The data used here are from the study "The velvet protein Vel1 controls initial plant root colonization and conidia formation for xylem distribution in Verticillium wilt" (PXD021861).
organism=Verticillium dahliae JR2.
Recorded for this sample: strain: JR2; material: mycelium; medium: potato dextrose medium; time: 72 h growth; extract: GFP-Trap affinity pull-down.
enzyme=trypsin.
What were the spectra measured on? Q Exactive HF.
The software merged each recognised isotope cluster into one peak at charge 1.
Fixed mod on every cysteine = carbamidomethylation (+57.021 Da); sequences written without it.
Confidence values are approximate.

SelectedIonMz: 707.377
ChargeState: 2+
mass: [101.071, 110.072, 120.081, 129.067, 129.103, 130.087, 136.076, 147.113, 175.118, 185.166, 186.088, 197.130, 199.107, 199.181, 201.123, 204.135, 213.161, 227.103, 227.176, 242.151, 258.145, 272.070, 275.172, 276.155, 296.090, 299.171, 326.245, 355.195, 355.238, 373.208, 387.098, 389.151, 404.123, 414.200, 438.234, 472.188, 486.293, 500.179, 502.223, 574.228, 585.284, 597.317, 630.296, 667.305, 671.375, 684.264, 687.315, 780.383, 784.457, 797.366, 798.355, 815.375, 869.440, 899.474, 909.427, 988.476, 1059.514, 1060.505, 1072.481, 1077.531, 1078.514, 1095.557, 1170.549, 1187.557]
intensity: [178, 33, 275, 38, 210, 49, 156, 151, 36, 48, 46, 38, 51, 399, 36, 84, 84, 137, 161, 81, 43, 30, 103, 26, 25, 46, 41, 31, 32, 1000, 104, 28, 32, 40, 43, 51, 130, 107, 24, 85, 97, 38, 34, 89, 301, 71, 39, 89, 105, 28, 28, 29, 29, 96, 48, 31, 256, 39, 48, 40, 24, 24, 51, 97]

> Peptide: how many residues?
Residue count: 12.

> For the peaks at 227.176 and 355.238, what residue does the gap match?
It works out to 128.062, which fits glutamine (Q) (residue mass 128.059).

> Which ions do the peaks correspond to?
| m/z | ion |
|---|---|
| 147.11 | y1 +K |
| 276.16 | y2 +E |
| 373.21 | y3 +P |
| 486.29 | y4 +I |
| 671.38 | y6 +GQ |
| 784.46 | y7 +I |
| 899.47 | y8 +D |
| 1059.51 | y9 +C |
| 227.18 | b2 +LL |
| 355.24 | b3 +Q |
| 630.30 | b5 +CD |
| 129.10 | y1-H2O |
| 130.09 | y1-NH3 |
| 258.15 | y2-H2O |
| 355.20 | y3-H2O |
| 597.32 | y5-NH3 |
| 1170.55 | y10-NH3 |
| 585.28 | y10-H2O++ |
| 199.18 | a2 |
| 186.09 | internal GQ |
| 199.11 | internal PE-CO |
| 227.10 | internal PE |
| 242.15 | internal LQ |
| 299.17 | internal IGQ |
| 389.15 | internal CDI |
| 404.12 | internal QCD |
| 414.20 | internal DIGQ |
| 101.07 | Q immonium |

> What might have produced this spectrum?
1) LLQCDIGQIPEK | very high, 99%

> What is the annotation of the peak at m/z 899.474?
The peak at m/z 899.474 is y8: the last 8 residues (DIGQIPEK), charge 1+.